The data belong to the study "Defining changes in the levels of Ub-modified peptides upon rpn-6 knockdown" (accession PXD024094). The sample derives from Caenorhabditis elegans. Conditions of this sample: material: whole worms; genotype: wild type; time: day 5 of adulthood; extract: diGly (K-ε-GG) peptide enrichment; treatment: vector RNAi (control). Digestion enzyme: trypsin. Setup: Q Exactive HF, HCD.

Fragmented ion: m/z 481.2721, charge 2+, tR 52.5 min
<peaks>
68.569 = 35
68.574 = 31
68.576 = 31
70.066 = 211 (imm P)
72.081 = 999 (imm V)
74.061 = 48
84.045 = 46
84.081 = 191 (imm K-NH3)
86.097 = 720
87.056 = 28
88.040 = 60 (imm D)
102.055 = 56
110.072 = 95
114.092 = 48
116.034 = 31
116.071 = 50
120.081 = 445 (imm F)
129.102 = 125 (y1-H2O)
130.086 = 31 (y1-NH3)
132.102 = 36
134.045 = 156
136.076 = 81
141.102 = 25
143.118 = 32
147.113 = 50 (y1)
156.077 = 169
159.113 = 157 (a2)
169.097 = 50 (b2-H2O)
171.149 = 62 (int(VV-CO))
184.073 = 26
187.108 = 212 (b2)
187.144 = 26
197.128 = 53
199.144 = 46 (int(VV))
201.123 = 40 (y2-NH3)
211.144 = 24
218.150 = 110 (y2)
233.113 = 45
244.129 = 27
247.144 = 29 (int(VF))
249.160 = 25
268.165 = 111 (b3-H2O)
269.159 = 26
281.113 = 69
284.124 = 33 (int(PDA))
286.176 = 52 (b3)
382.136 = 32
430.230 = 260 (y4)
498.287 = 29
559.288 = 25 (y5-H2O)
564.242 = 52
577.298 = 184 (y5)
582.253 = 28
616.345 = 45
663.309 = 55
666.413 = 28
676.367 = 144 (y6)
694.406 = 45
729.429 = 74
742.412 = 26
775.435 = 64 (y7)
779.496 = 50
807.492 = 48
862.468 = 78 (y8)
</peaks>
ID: VSVVFPDAK, secure, 99%
Modified residues: none; Monoisotopic mass: 960.5280 Da; Precursor error: +1.7 ppm; Intensity explained: 60%; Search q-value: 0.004; Source protein: K Homology domain-containing protein (vgln-1, Q17832); Residues: 523-531; Order not shown by the fragments: P6-D7